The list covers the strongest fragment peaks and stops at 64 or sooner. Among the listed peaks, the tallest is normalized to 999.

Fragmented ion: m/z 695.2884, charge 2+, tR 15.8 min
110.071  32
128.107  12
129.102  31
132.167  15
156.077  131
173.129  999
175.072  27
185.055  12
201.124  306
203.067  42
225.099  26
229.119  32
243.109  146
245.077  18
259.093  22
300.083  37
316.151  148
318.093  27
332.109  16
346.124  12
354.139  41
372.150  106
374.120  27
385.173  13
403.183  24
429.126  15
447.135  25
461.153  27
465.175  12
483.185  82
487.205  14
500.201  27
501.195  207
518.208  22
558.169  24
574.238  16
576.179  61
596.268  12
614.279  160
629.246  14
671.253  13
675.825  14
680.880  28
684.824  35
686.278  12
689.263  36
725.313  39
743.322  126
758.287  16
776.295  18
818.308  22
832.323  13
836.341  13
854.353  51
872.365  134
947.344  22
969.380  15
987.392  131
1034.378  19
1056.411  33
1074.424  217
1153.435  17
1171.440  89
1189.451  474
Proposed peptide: SLDSDEEIEESH
Confidence: 0.99
Monoisotopic mass: 1388.5579 Da
Mass error: +3.1 ppm
Share of listed intensity explained: 91%
Bond coverage: 10 of 11
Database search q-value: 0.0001
Species: Methanococcus maripaludis
Measured neutral mass: 1388.562 Da
Residues the ladder does not order: S1-L2
Interpreted peaks: 110.071 immonium H; 156.077 y1; 173.129 a2; 175.072 int DS-CO; 185.055 int DS-H2O; 201.124 b2; 203.067 int DS; 225.099 y2-H2O; 229.119 int LD; 243.109 y2; 245.077 int DE; 259.093 int EE; 300.083 int DSD-H2O; 316.151 b3; 318.093 int DSD; 332.109 int SDE; 346.124 int EES; 354.139 y3-H2O; 372.150 y3; 374.120 int DEE; 385.173 b4-H2O; 403.183 b4; 447.135 int DSDE; 461.153 int SDEE; 483.185 y4-H2O; 487.205 int DEEI; 500.201 b5-H2O; 501.195 y4; 518.208 b5; 596.268 y5-H2O; 614.279 y5; 629.246 b6-H2O; 686.278 precursor-H2O²⁺; 725.313 y6-H2O; 743.322 y6; 758.287 b7-H2O; 776.295 b7; 854.353 y7-H2O; 872.365 y7; 969.380 y8-H2O; 987.392 y8; 1056.411 y9-H2O; 1074.424 y9; 1171.440 y10-H2O; 1189.451 y10

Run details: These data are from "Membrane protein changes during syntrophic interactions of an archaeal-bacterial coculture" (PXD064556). Organisms in this study: Nitratidesulfovibrio vulgaris str. Hildenborough and Methanococcus maripaludis S2. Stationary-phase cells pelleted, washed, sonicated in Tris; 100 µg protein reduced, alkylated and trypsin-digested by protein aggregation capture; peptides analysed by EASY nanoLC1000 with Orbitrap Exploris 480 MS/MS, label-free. Experimental condition: treatment: monoculture; material: whole cells; medium: CCMA medium, anaerobic, 37 °C; time: stationary phase. Protease: trypsin. The peptide ions were fragmented by HCD; the mass spectrometer was Orbitrap Exploris 480.